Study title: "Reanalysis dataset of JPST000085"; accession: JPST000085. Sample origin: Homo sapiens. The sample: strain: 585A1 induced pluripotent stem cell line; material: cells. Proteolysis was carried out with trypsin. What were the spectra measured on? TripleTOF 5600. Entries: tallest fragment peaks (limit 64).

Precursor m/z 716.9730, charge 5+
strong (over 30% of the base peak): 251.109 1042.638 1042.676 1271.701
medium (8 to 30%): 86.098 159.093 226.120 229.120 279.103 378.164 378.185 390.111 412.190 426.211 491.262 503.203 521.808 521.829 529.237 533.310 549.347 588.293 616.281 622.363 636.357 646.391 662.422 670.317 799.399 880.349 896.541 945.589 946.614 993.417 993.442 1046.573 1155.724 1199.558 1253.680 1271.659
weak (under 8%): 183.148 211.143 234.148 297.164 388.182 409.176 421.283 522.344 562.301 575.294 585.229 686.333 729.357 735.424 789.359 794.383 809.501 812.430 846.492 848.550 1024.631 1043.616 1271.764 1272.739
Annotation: y2 at 234.148, y6 at 646.391, y8 at 846.492, y10 at 1046.573, y12 at 1271.701, y12^2+ at 636.357, b8 at 799.399, b12 at 1199.558, y12-H2O at 1253.680, immonium L/I at 86.098, immonium W at 159.093
Peptide matches:
- LGGDNTQLEAAEWLGLLGDEQVPQAESILDALSK	60%